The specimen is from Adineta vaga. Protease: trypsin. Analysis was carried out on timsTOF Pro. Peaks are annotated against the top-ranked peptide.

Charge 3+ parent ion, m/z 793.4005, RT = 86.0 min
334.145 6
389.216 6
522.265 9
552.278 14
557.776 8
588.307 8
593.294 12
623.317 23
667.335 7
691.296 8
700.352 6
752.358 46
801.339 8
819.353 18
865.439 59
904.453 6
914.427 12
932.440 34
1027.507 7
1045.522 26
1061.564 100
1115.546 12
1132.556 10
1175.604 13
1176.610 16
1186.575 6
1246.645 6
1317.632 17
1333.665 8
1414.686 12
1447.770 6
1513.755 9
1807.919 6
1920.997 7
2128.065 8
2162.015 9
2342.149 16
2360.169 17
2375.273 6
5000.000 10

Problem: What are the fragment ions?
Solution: {"334.145": "b3", "389.216": "y4", "552.278": "y5", "588.307": "y11++", "623.317": "y6", "667.335": "y13++", "691.296": "b6", "752.358": "y7", "801.339": "b7-H2O", "819.353": "b7", "865.439": "y8", "914.427": "b8-H2O", "932.440": "b8", "1027.507": "b9-H2O", "1045.522": "b9", "1061.564": "y10", "1132.556": "b10", "1175.604": "y11", "1176.610": "y11 isotope", "1186.575": "b11-NH3", "1246.645": "y12", "1317.632": "b12", "1333.665": "y13", "1414.686": "b13", "1513.755": "b14", "2128.065": "y20-H2O"}

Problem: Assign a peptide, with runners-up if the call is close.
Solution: TMTLEDQIISANPVLEAYGNAK
Est. probability: 0.99
Could also be: none

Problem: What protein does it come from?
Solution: Myosin heavy chain (EDS130_LOCUS32064, A0A815FLX4, Adineta ricciae), residues 215 to 236 (shared; other genes: 2).

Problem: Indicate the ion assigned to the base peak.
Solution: The peak at m/z 1061.564 is the ion y10, which here means the last 10 residues (PVLEAYGNAK), charge 1+.

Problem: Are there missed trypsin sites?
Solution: No missed sites.